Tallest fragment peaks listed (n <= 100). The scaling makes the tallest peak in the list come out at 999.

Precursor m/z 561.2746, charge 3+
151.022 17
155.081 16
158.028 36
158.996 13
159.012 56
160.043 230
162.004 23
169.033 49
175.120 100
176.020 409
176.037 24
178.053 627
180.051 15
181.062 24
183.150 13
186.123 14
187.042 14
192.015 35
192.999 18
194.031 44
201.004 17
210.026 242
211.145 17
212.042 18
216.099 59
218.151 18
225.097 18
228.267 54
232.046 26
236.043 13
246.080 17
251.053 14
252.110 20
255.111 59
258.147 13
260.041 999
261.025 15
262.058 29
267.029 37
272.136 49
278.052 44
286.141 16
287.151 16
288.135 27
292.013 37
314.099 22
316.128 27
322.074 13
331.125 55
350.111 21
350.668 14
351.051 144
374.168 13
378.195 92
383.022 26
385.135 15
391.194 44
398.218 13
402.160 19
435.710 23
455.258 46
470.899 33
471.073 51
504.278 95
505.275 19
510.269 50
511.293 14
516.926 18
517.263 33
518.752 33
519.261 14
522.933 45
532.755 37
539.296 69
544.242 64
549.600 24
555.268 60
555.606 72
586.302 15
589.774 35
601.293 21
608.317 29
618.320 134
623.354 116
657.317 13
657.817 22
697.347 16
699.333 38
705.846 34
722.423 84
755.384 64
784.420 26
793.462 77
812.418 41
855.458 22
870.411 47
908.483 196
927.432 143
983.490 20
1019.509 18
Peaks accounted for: 175.120 (y1 +R) | 391.194 (y3 +SE) | 504.278 (y4 +L) | 618.320 (y5 +N) | 755.384 (y6 +H) | 378.195 (y6++) | 870.411 (y7 +D) | 435.710 (y7++) | 983.490 (y8 +L) | 657.317 (y11++ +GIC[+57.0215]) | 705.846 (y12++ +P) | 470.899 (y12+++) | 522.933 (y13+++ +R) | 272.136 (b2 +DR) | 539.296 (b5 +PGI) | 699.333 (b6 +C[+57.0215]) | 812.418 (b7 +L) | 927.432 (b8 +D) | 532.755 (b9++ +H) | 589.774 (b10++ +N) | 374.168 (y3-NH3) | 601.293 (y5-NH3) | 255.111 (b2-NH3) | 784.420 (a7) | 555.268 (parent-H2O+++) | 555.606 (parent-NH3+++)
Assignment: DRPGIC[+57.0215]LDHNLSER
Chance of being right: 99%
Formula: C68H112N24O24S | Calculated monoisotopic mass: 1680.8002 Da | Precursor error: +1.1 ppm | Intensity explained: 23% | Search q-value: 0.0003 | Measured neutral mass: 1680.802 Da

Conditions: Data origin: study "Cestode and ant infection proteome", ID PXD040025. Source organism: Temnothorax nylanderi. Protease used: trypsin. Which instrument and fragmentation? Q Exactive HF and HCD.